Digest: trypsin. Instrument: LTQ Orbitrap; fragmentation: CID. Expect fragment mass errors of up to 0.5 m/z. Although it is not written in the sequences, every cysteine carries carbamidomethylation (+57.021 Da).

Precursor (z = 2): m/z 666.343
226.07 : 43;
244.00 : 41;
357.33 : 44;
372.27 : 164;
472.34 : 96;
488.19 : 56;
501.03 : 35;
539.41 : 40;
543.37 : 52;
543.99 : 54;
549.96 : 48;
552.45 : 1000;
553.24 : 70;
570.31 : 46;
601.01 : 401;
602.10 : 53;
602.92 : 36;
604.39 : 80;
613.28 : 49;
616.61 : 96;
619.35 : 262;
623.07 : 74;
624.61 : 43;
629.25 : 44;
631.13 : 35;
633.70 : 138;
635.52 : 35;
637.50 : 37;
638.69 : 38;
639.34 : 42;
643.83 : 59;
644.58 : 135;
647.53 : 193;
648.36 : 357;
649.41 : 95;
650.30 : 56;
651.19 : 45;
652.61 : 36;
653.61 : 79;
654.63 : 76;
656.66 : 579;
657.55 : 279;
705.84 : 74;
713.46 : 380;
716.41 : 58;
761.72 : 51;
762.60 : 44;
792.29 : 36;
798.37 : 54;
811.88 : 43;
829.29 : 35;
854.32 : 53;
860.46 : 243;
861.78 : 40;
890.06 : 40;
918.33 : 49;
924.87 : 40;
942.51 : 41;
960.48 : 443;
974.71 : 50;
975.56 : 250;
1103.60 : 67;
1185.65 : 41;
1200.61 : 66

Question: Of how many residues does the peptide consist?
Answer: The peptide has 11 residues.

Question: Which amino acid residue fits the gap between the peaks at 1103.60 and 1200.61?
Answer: The gap is 97.01, which matches proline (P), residue mass 97.05.

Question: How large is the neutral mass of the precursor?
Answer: By the relation M = (m/z − 1.00728) × 2, M is 1330.671 Da.

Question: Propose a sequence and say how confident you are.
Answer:
1) MPKDFPPFPQK (secure, 99%)

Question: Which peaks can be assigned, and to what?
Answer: {"372.27": "y3", "713.46": "y6", "860.46": "y7", "975.56": "y8", "1103.60": "y9", "552.45": "y9²⁺", "1200.61": "y10", "601.01": "y10²⁺", "472.34": "b4", "619.35": "b5", "716.41": "b6", "960.48": "b8", "1185.65": "b10", "942.51": "b8-H2O"}

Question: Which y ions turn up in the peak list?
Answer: y3, y6, y7, y8, y9 and y10.

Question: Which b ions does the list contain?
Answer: b4, b5, b6, b8 and b10.